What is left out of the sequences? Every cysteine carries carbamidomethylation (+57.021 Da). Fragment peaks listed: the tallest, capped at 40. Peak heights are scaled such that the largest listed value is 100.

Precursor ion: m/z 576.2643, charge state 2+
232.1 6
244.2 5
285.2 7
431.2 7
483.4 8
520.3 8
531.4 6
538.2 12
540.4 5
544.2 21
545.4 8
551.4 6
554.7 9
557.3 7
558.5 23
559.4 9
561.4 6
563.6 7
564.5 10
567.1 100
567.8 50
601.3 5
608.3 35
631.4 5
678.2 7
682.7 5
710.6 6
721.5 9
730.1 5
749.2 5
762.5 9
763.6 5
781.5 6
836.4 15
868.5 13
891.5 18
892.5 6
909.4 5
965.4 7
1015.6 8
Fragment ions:
ion	m/z
y4	551.4
y5	608.3
y6	721.5
y7	836.4
y8	965.4
y8(2+)	483.4
b4	431.2
b5	544.2
b6	601.3
prec-H2O(2+)	567.1
Interpretation: DAEDLGEQFK [99%]
Chemical formula: C49H74N12O20 | Monoisotopic mass: 1150.5142 Da | Backbone bonds with an ion: 5 of 9 | Protein: PPPDE domain-containing protein (CGI_10024792, K1RL48) | Location: 58-67 | Observed mass: 1150.514 Da | Stretches of unproven order: D1-A2, E7-K10

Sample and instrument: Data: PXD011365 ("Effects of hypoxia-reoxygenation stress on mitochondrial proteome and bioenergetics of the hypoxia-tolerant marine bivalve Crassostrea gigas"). Sample: Magallana gigas. Recorded for this sample: material: gill mitochondria; extract: phosphoprotein-enriched mitochondrial proteins. Digestion was done with trypsin. Low-resolution MS/MS; allow 0.5 m/z on fragment masses.